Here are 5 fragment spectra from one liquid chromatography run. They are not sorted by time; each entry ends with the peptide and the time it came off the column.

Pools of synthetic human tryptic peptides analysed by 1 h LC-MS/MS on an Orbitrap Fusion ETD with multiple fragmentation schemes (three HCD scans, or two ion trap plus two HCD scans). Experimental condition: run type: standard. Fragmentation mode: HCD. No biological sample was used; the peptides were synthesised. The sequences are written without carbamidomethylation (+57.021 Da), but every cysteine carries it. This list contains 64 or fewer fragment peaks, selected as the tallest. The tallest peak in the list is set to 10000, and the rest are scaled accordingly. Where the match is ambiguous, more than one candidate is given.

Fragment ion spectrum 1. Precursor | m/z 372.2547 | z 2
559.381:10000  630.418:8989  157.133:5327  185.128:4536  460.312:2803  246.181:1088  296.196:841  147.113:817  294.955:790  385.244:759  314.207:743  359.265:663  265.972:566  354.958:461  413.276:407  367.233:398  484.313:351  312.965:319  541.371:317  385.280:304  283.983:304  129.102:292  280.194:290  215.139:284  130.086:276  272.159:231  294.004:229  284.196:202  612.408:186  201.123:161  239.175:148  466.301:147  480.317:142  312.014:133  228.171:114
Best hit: LAVTLVK
Probability correct: 99%
Not ruled out: none
Labelled peaks:
mz,ion
147.11,y1
246.18,y2
359.27,y3
460.31,y4
559.38,y5
280.19,y5++
630.42,y6
185.13,b2
284.20,b3
385.24,b4
129.10,y1-H2O
130.09,y1-NH3
228.17,y2-H2O
541.37,y5-H2O
612.41,y6-H2O
367.23,b4-H2O
480.32,b5-H2O
157.13,a2
201.12,internal-VT
215.14,internal-TL
272.16,internal-AVT
296.20,internal-VTL-H2O
314.21,internal-VTL
413.28,internal-VTLV
RT (min): 34.4

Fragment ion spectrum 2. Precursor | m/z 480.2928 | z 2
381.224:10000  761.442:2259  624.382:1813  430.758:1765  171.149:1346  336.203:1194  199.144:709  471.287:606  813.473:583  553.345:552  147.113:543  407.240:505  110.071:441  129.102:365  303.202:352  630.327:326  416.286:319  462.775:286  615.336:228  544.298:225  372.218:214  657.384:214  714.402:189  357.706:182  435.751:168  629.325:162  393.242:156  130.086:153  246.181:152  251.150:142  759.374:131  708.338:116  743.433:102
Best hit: VVHAHIGVK
Probability correct: 99%
Not ruled out: none
Labelled peaks:
mz,ion
147.11,y1
246.18,y2
303.20,y3
416.29,y4
553.35,y5
624.38,y6
761.44,y7
381.22,y7++
430.76,y8++
199.14,b2
336.20,b3
407.24,b4
544.30,b5
657.38,b6
714.40,b7
357.71,b7++
813.47,b8
129.10,y1-H2O
130.09,y1-NH3
171.15,a2
471.29,p-H2O++
251.15,internal-HI
110.07,immonium H
RT (min): 16.5

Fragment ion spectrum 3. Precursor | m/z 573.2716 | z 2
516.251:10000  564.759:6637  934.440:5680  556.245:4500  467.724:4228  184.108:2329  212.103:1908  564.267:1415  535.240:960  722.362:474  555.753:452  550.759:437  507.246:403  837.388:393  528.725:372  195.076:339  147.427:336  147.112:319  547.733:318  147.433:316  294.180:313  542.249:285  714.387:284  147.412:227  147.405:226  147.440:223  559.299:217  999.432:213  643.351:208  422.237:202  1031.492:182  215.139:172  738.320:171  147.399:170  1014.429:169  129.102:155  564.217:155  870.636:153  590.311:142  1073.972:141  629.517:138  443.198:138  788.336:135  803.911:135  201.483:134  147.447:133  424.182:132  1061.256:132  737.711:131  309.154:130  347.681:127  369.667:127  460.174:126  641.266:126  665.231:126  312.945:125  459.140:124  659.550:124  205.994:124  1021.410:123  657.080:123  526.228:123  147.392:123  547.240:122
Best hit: NPPDYHQFK
Probability correct: 99%
Not ruled out: none
Labelled peaks:
mz,ion
147.11,y1
294.18,y2
422.24,y3
559.30,y4
722.36,y5
837.39,y6
934.44,y7
467.72,y7++
1031.49,y8
516.25,y8++
212.10,b2
309.15,b3
424.18,b4
999.43,b8
129.10,y1-H2O
507.25,y8-H2O++
195.08,b2-NH3
184.11,a2
564.27,p-H2O++
564.76,p-NH3++
641.27,internal-PDYHQ
738.32,internal-PPDYHQ
788.34,internal-PDYHQF
RT (min): 21.7

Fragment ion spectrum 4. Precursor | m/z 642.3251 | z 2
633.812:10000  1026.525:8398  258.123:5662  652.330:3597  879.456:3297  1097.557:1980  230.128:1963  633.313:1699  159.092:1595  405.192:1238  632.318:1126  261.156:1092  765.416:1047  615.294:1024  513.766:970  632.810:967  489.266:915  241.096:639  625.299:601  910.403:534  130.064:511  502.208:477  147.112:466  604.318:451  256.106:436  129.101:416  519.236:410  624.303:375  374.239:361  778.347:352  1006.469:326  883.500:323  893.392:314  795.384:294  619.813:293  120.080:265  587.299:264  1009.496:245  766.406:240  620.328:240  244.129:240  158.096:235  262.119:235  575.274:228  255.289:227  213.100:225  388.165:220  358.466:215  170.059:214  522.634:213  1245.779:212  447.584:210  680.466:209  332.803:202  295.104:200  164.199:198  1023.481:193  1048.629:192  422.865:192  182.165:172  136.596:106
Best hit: WAFNLYDINK
Probability correct: 99%
Not ruled out: none
Labelled peaks:
mz,ion
147.11,y1
261.16,y2
374.24,y3
489.27,y4
652.33,y5
765.42,y6
879.46,y7
1026.53,y8
513.77,y8++
1097.56,y9
258.12,b2
405.19,b3
519.24,b4
632.32,b5
795.38,b6
910.40,b7
129.10,y1-H2O
244.13,y2-NH3
1009.50,y8-NH3
502.21,b4-NH3
615.29,b5-NH3
1006.47,b8-NH3
230.13,a2
633.31,p-H2O++
633.81,p-NH3++
262.12,internal-FN
120.08,immonium F
159.09,immonium W
RT (min): 48.8

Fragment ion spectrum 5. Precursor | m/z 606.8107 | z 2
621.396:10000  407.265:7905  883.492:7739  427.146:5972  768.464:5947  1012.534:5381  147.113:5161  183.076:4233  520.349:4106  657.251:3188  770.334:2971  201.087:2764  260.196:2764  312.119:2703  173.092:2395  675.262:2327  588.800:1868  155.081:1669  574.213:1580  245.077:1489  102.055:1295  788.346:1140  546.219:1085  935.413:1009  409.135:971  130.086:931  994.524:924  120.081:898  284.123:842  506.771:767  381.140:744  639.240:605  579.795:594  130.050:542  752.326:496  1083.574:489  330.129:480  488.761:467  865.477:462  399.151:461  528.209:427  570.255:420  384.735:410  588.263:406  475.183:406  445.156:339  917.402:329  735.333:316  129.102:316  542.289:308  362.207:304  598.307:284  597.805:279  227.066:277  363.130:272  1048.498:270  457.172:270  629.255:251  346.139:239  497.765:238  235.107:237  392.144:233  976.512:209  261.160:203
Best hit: EAEDFTIFIK
Probability correct: 99%
Not ruled out: none
Labelled peaks:
mz,ion
147.11,y1
260.20,y2
407.27,y3
520.35,y4
621.40,y5
768.46,y6
384.74,y6++
883.49,y7
1012.53,y8
506.77,y8++
1083.57,y9
542.29,y9++
201.09,b2
330.13,b3
445.16,b4
129.10,y1-H2O
130.09,y1-NH3
865.48,y7-H2O
994.52,y8-H2O
497.77,y8-H2O++
183.08,b2-H2O
312.12,b3-H2O
427.15,b4-H2O
574.21,b5-H2O
675.26,b6-H2O
788.35,b7-H2O
935.41,b8-H2O
1048.50,b9-H2O
102.06,a1
173.09,a2
597.81,p-H2O++
227.07,internal-ED-H2O
245.08,internal-ED
261.16,internal-IF
362.21,internal-FTI
392.14,internal-EDF
120.08,immonium F
598.31,p-H2O++ M+1
RT (min): 47.8